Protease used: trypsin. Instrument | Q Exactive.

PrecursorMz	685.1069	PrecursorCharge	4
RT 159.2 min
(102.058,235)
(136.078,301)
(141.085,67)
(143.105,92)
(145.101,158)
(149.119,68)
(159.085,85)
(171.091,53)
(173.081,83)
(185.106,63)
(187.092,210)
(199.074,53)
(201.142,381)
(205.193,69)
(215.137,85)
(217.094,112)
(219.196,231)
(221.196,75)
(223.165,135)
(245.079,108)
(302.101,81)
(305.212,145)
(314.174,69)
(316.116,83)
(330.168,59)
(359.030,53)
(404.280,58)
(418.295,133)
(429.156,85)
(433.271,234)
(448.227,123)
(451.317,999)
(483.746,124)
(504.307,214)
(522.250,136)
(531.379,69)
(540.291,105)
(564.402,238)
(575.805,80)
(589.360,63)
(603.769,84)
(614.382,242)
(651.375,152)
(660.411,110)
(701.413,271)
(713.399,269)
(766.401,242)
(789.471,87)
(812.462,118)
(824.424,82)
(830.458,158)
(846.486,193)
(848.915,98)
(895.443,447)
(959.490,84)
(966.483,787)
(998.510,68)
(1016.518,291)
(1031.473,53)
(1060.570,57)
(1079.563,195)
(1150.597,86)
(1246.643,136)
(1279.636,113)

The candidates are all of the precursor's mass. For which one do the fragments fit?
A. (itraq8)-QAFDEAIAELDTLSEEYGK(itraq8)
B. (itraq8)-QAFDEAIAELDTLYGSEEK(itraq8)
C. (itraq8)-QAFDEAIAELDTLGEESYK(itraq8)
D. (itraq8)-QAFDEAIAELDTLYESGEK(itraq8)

(itraq8)-QAFDEAIAELDTLGEESYK(itraq8), labeled C. Matches (b and y ions) = 11 for A, 11 for B, 15 for C and 11 for D.

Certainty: 99%
Fragment ions: 136.078 Y immonium | 215.137 int. TL | 305.212 intact tag | 433.271 b1 | 451.317 y1 | 504.307 b2 | 614.382 y2 | 651.375 b3 | 701.413 y3 | 766.401 b4 | 830.458 y4 | 895.443 b5 | 959.490 y5 | 966.483 b6 | 998.510 y6-H2O | 1016.518 y6 | 1079.563 b7 | 1150.597 b8 | 1279.636 b9